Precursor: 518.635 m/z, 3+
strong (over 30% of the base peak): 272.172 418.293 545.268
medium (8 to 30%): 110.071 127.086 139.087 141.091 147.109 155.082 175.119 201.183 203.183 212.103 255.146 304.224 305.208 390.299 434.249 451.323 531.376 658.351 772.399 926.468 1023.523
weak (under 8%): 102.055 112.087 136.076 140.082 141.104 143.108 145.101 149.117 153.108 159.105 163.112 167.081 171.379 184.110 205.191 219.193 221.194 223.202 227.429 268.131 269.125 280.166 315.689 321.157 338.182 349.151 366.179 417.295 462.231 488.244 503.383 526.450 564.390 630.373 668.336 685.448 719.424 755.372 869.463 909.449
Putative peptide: (+304.21)-LIPGPNLGSEPR, firm
Formula: C62[13C]7H116N19[15N]O20; Theoretical neutral mass: 1552.8880 Da; Bonds covered: 10 of 11; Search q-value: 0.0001; Order not fixed by the main ion series: S9-E10
What each peak is:
175.119 y1
272.172 y2
488.244 y4
545.268 y5
658.351 y6
772.399 y7
926.468 y9
1023.523 y10
418.293 b1
531.376 b2
685.448 b4
255.146 y2-NH3
755.372 y7-NH3
909.449 y9-NH3
390.299 a1
503.383 a2
127.086 int(PG-CO)
155.082 int(PG)
184.110 int(PN-CO)
212.103 int(PN)
269.125 int(GPN)
366.179 int(PGPN)
102.055 immonium E
112.087 immonium R-NH3

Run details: The sample comes from Capra hircus. Conditions of this sample: strain: Anhui white goat; material: ovary; itraq mix: prepubertal and pubertal ovaries. The digest was prepared with trypsin. The instrument used was Q Exactive HF.